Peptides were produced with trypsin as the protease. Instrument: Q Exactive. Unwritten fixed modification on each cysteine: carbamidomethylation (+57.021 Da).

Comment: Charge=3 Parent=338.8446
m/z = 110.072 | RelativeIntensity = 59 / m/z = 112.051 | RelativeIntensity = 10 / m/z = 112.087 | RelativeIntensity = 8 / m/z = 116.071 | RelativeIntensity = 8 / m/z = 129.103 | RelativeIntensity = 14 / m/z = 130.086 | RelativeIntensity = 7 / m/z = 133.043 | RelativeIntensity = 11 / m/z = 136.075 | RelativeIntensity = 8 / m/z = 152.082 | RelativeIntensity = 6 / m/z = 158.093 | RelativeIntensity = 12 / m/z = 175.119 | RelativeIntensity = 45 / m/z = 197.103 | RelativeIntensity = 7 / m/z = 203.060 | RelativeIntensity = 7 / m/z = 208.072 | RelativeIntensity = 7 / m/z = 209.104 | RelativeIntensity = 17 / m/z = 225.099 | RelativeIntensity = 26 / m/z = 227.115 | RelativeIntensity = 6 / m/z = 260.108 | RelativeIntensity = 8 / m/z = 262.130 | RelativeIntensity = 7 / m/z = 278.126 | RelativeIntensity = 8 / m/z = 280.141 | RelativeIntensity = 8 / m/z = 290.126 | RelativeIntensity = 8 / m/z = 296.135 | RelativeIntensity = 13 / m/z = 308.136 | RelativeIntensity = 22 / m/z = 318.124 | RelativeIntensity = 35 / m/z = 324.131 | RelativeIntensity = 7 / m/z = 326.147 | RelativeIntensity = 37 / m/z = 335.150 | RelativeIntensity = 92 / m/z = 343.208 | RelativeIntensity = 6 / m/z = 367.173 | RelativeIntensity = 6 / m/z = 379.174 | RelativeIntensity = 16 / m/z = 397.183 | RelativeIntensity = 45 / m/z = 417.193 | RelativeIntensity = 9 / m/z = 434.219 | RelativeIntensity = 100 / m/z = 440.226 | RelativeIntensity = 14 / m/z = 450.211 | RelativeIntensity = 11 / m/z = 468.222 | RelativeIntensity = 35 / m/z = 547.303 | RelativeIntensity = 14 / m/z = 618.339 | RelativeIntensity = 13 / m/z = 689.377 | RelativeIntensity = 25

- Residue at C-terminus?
  R, that is, arginine.

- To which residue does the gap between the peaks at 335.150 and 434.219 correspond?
  The gap is 99.069, which matches valine (V), residue mass 99.068.

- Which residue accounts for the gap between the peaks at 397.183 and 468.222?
  Between the peaks lies a gap of 71.039, matching alanine (A), for which the residue mass is 71.037.

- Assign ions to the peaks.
  175.119 is y1, 335.150 is y2, 434.219 is y3, 547.303 is y4, 618.339 is y5, 689.377 is y6, 326.147 is b3, 397.183 is b4, 468.222 is b5, 158.093 is y1-NH3, 318.124 is y2-NH3, 417.193 is y3-NH3, 308.136 is b3-H2O, 379.174 is b4-H2O, 450.211 is b5-H2O, 440.226 is a5, 197.103 is internal SH-CO, 209.104 is internal HA, 225.099 is internal SH, 260.108 is internal VC, 278.126 is internal SHA-H2O, 280.141 is internal HAA, 296.135 is internal SHA, 367.173 is internal SHAA, 110.072 is imm(H), 112.087 is imm(R-NH3), 133.043 is imm(C(cam))

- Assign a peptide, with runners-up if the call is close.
    TSHAAIVCR, probability 99%

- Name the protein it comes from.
  Phosphoenolpyruvate-protein phosphotransferase (ptsI, A0A0B7GSZ7, Treponema phagedenis), residues 188 to 196.

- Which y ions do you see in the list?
  y1, y2, y3, y4, y5 and y6.